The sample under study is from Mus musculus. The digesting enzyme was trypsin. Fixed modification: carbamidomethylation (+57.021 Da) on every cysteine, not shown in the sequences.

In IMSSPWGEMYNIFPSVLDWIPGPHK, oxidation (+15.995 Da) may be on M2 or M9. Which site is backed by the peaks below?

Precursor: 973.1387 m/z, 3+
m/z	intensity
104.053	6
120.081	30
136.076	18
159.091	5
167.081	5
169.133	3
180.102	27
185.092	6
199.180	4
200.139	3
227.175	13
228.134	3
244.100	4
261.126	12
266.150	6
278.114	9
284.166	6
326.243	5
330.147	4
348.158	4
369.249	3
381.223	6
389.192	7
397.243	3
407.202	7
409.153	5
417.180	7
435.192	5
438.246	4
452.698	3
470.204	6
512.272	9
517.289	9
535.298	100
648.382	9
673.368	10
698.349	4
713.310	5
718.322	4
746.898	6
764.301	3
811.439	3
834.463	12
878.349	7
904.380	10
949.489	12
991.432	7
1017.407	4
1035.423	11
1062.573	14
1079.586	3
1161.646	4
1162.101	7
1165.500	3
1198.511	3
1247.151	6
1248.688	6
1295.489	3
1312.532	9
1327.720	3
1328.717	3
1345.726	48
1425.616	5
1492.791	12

It sits on M2: IM(+15.99)SSPWGEMYNIFPSVLDWIPGPHK. Compatible with b2 at 261.126, b4 at 435.192 and b8 at 904.380: M2. Not compatible: M9.

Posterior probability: 99%
What each peak is: 104.053 = imm M; 120.081 = imm F; 136.076 = imm Y; 159.091 = imm W; 167.081 = internal SP-H2O; 185.092 = internal SP; 200.139 = internal NI-CO; 228.134 = internal NI; 261.126 = b2; 278.114 = internal YN; 330.147 = b3-H2O; 348.158 = b3; 381.223 = y3; 389.192 = internal PGPH; 397.243 = internal PSVL; 409.153 = internal MYN; 417.180 = b4-H2O; 435.192 = b4; 438.246 = y4; 470.204 = internal PWGE; 512.272 = internal PSVLD; 535.298 = y5; 648.382 = y6; 673.368 = y12++; 698.349 = internal PSVLDW; 718.322 = b6; 746.898 = y13++; 764.301 = internal PWGEMY; 834.463 = y7; 904.380 = b8; 949.489 = y8; 1017.407 = b9-H2O; 1035.423 = b9; 1062.573 = y9; 1161.646 = y10; 1312.532 = b11; 1327.720 = y12-H2O; 1328.717 = y12-H2O iso1; 1345.726 = y12; 1425.616 = b12; 1492.791 = y13